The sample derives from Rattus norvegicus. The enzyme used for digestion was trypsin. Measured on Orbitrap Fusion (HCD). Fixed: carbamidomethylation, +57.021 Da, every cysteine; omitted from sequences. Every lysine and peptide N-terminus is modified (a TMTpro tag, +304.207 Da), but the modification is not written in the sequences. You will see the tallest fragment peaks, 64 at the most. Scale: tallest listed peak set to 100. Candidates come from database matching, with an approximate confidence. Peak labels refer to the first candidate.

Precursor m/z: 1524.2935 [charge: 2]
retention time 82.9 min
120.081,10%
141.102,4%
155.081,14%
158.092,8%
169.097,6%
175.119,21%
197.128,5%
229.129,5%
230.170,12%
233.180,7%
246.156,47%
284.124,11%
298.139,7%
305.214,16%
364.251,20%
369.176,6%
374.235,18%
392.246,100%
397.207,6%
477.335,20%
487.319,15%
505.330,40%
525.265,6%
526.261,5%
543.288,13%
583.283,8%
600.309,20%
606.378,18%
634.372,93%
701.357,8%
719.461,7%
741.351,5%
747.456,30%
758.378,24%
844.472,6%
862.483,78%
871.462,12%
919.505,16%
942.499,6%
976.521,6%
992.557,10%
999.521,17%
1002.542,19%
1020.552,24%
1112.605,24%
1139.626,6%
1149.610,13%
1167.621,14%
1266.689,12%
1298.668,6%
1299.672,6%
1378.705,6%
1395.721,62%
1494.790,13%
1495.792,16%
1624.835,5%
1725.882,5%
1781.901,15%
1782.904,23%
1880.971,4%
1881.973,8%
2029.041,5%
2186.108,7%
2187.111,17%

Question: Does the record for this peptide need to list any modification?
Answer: No, none to report.

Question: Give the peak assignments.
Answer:
175.119 → y1 +R
246.156 → y2 +A
543.288 → y5 +PAE
600.309 → y6 +G
701.357 → y7 +T
758.378 → y8 +G
871.462 → y9 +L
942.499 → y10 +A
999.521 → y11 +G
1112.605 → y12 +L
1298.668 → y14 +GE
1395.721 → y15 +P
1494.790 → y16 +V
1781.901 → y19 +GTE
1880.971 → y20 +V
2186.108 → y23 +GTF
392.246 → b1 +S
505.330 → b2 +I
634.372 → b3 +E
747.456 → b4 +L
862.483 → b5 +D
919.505 → b6 +G
1020.552 → b7 +T
1167.621 → b8 +F
1266.689 → b9 +V
158.092 → y1-NH3
229.129 → y2-NH3
526.261 → y5-NH3
583.283 → y6-NH3
741.351 → y8-NH3
1378.705 → y15-NH3
487.319 → b2-H2O
844.472 → b5-H2O
1002.542 → b7-H2O
1149.610 → b8-H2O
364.251 → a1
477.335 → a2
606.378 → a3
719.461 → a4
992.557 → a7
1139.626 → a8
141.102 → internal-PA-CO
155.081 → internal-PG
169.097 → internal-PA
197.128 → internal-VP
284.124 → internal-PGE
298.139 → internal-PAE
369.176 → internal-PAEA
397.207 → internal-PGEL
525.265 → internal-PGELGA
120.081 → imm F
305.214 → cleaved tag
1299.672 → y14 iso1
1495.792 → y16 iso1
1782.904 → y19 iso1
1881.973 → y20 iso1
2187.111 → y23 iso1

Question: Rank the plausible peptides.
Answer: SIELDGTFVGTEVPGELGALGTGPAEAR [high, 99%]